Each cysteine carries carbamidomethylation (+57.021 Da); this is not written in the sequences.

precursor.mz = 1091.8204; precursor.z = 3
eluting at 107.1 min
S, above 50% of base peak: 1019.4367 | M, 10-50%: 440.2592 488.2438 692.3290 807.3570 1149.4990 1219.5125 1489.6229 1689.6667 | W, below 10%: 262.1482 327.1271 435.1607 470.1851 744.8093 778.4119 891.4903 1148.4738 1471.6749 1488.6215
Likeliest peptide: SQLQALHIGM[Oxidation]DSSSIGSGPGDAEPDDGFPESR
Confidence: probable, 90%
Modifications: oxidation on M10; Formula: C135H209N39O54S; Precursor mass error: -4.1 ppm; Backbone bonds with an ion: 12 of 31; Source protein: Rho-associated protein kinase 2 (Rock2, P70336); Position in protein: 1121-1152; Stretches of unproven order: S1-H7, G9-S14, G16-G18, P19-D21, P24-D25, G27-F28, P29-E30, S31-R32
Annotation:
y9	1019.4367
y4	488.2438
y6	692.3290
y17	1689.6667
y7	807.3570
y11	1219.5125
b8	891.4903
y14	1488.6215
y2	262.1482
y14^2	744.8093
int GPGD	327.1271
b7	778.4119
y10	1148.4738
b14	1471.6749
int PGDAE	470.1851

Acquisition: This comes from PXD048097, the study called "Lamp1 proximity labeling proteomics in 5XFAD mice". The specimen is from Mus musculus. Conditions of this sample: treatment: proximity labeling with Lamp1 bait. Protease used: trypsin. Acquisition details: instrument Q Exactive, fragmentation HCD.